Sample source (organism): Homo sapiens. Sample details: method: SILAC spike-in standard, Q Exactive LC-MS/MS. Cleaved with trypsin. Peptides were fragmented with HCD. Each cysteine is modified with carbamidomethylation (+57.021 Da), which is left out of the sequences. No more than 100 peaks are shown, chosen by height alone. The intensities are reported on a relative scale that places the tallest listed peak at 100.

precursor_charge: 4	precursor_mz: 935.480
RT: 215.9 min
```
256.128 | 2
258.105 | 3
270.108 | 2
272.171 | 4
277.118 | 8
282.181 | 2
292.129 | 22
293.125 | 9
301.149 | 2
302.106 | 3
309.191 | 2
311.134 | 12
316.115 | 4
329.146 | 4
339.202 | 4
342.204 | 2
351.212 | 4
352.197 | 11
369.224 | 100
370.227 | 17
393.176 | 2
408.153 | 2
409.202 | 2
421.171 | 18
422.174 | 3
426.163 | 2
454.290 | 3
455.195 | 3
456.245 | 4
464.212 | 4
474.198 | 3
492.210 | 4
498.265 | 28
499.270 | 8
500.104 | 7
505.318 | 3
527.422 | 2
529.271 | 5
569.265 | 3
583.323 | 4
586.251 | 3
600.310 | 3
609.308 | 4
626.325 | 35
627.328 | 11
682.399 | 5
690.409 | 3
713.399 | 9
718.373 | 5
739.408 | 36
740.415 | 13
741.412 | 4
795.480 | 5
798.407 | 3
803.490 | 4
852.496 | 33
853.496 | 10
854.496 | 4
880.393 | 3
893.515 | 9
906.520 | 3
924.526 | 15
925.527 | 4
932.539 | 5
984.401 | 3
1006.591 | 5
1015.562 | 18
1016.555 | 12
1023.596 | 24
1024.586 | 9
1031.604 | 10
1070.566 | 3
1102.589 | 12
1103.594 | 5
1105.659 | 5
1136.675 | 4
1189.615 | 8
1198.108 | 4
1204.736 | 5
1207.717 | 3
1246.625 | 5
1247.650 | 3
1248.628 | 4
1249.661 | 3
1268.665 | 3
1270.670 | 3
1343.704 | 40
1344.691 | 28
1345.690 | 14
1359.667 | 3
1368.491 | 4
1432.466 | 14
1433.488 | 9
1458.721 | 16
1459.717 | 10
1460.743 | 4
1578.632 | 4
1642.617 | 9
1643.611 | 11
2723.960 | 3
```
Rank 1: KREDAITQQNTIQNEAVNLLDPGSSYLLQEPPR isolated at M+1 0.35 / KREDAITQQNTIQN[Deamidated]EAVNLLDPGSSYLLQEPPR 0.15 / KREDAITQQNTIQNEAVN[Deamidated]LLDPGSSYLLQEPPR 0.15 / KREDAITQQNTIQ[Deamidated]NEAVNLLDPGSSYLLQEPPR 0.10
Fragment matches for the leading candidate:
- y3+, 369.224
- y12+, 1343.704
- y6+, 739.408
- y5+, 626.325
- y7+, 852.496
- y4+, 498.265
- y8+, 1015.562
- y3+ 13C, 370.227
- y13+, 1458.721
- y6+ 13C, 740.415
- y9+, 1102.589
- y3-NH3+, 352.197
- y5+ 13C, 627.328
- y13+ 13C, 1459.717
- y7+ 13C, 853.496
- b6+, 713.399
- y10+, 1189.615
- y4+ 13C, 499.270
- y11+, 1246.625
- b4+, 529.271
- y9+ 13C, 1103.594
- y5-NH3+, 609.308
- y2+, 272.171
- b21++, 1198.108
- y7+ 13C2, 854.496
- int. NLLD, 456.245
- int. PGSSY, 492.210
- int. EDA, 316.115
- y6+ 13C2, 741.412
- int. PGSS, 329.146
- y3-H2O+, 351.212
- y23-H2O++, 1268.665
- b9+, 1070.566
- b5+, 600.310
- int. LLD, 342.204
- int. DPG, 270.108